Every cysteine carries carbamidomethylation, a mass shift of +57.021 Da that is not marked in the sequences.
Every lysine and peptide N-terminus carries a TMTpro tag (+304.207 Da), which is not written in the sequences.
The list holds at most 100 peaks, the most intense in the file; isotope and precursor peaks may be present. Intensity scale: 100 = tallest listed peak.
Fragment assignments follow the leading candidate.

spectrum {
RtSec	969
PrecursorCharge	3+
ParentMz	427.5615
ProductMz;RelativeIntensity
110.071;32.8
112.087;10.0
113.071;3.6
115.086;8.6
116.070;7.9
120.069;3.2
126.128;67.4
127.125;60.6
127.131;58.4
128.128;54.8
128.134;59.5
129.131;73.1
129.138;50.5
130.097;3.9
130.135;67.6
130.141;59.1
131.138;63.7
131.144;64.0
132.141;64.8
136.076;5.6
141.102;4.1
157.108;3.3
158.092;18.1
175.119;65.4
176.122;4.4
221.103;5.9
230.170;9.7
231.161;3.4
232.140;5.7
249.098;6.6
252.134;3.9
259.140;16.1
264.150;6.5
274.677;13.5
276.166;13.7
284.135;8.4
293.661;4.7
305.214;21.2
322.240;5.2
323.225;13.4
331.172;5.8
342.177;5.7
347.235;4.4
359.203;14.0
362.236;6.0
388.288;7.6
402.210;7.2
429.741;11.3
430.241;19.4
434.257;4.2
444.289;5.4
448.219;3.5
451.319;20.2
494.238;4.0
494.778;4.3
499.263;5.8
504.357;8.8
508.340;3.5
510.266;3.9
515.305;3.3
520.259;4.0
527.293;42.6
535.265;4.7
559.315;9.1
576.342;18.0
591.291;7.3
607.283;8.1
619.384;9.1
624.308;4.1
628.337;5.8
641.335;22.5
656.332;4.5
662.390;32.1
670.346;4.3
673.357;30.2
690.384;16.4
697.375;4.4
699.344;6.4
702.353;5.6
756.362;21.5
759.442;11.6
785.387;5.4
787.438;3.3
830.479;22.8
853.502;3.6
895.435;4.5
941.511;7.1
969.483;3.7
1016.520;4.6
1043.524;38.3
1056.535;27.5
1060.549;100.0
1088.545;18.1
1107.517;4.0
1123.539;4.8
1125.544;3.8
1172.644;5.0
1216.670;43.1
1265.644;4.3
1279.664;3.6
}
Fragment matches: immonium R-NH3 112.087 | tag reporter 126.128 | tag reporter 127.125 | tag reporter 127.131 | tag reporter 128.128 | tag reporter 128.134 | tag reporter 129.131 | tag reporter 129.138 | tag reporter 130.135 | tag reporter 130.141 | tag reporter 131.138 | tag reporter 131.144 | tag reporter 132.141 | y1-H2O 157.108 | y1-NH3 158.092 | y1 175.119 | y1 M+1 176.122 | b1++ 231.161 | y2-NH3 259.140 | y2 276.166 | intact tag 305.214 | y3-CH4SO 359.203 | b5++ 429.741 | y4-CH4SO 430.241 | y4 494.238 | y5-CH4SO 527.293 | b2-NH3 559.315 | b2 576.342 | y5 591.291 | y6-CH4SO 641.335 | a3 662.390 | b3-NH3 673.357 | b3 690.384 | y7-CH4SO 756.362 | a4 759.442 | b4 787.438 | b6-CH4SO 941.511 | b7-H2O 1088.545
Suggested sequence: RDNPAM[Oxidation]TR
Probability: 0.99
Runners-up: none found
Modified residues: oxidation on M6 | Explained intensity: 67% | Species: Mus musculus | Observed mass: 1279.663 Da

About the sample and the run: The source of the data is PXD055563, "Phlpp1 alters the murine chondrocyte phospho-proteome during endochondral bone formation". Sampled organism(s): Mus musculus. Recorded for this sample: material: chondrocytes; extract: total protein (unenriched); fraction: 02. Proteins were digested with trypsin. Mass spectrometer: Orbitrap Fusion Lumos.